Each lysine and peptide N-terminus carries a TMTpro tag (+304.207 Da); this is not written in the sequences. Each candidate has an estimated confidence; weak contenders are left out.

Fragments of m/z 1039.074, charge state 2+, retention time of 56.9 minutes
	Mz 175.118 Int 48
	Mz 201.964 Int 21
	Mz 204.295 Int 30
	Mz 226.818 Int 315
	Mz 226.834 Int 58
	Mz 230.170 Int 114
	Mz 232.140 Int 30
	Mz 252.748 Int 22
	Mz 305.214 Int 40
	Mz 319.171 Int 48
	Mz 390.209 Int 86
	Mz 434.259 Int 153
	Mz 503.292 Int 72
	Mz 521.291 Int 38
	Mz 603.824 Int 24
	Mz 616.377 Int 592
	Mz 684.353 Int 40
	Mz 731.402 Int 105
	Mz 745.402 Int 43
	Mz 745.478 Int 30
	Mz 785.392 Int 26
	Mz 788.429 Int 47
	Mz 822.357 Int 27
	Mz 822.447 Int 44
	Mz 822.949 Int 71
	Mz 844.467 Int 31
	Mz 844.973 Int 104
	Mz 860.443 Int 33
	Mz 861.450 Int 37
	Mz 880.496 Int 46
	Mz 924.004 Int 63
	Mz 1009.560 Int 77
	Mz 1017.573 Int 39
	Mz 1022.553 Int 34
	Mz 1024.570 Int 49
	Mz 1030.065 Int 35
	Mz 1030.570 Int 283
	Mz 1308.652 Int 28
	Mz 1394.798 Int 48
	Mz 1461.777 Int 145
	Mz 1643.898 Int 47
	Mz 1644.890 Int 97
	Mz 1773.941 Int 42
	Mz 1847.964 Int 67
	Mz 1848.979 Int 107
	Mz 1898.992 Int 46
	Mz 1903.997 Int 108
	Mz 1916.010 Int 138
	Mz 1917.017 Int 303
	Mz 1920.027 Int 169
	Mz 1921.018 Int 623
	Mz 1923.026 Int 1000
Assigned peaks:
616.377 → y6
1030.570 → prec-NH3(2+)
434.259 → b1
1461.777 → b7
731.402 → y7
390.209 → y4
503.292 → y5
822.949 → y12(2+)+i
175.118 → y1
319.171 → y3
1643.898 → y12
822.447 → y12(2+)
684.353 → b3
305.214 → intact tag
521.291 → b2
861.450 → y8+i
1030.065 → prec-H2O(2+)
860.443 → y8
844.467 → b9(2+)
232.140 → y2
785.392 → b4
Interpretation: ESYTKEDLLASGR
Confidence in the match: confident, 99%
Molecular formula: C78[13C]14H151N19[15N]4O30
Cleavages seen: 12 of 12
Precursor neutral mass: 2076.133 Da

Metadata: Protease for the digest: trypsin. The instrument used was Orbitrap Fusion Lumos.